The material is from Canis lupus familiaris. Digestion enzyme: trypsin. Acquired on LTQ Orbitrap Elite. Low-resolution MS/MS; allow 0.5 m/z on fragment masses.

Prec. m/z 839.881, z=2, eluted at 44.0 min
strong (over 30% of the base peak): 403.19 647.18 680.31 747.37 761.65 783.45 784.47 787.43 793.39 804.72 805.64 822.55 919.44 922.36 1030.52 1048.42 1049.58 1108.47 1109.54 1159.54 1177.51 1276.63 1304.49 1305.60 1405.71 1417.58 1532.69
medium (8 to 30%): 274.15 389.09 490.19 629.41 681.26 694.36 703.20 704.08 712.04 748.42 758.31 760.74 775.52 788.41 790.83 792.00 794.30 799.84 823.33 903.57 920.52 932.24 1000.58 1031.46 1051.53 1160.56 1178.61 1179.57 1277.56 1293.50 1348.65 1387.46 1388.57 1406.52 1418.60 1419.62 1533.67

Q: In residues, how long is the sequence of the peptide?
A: 14 residues long.

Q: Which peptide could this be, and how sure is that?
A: IC[Carbamidomethyl]EVEEGDKEDIDK
P(correct): 99%

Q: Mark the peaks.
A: 490.19 (y4); 747.37 (y6); 919.44 (y8); 1048.42 (y9); 1177.51 (y10); 1276.63 (y11); 1405.71 (y12); 783.45 (y13^2); 274.15 (b2); 403.19 (b3); 932.24 (b8); 1304.49 (b11); 1417.58 (b12); 1532.69 (b13); 1388.57 (y12-17); 694.36 (y12-18^2); 748.42 (y6 M+1); 920.52 (y8 M+1); 1049.58 (y9 M+1); 1178.61 (y10 M+1); 1277.56 (y11 M+1); 1305.60 (b11 M+1); 1406.52 (y12 M+1); 1418.60 (b12 M+1); 1533.67 (b13 M+1)

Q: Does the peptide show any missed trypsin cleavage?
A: 1, located after K9.

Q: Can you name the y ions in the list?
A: y4, y6, y8, y9, y10, y11, y12 and y13.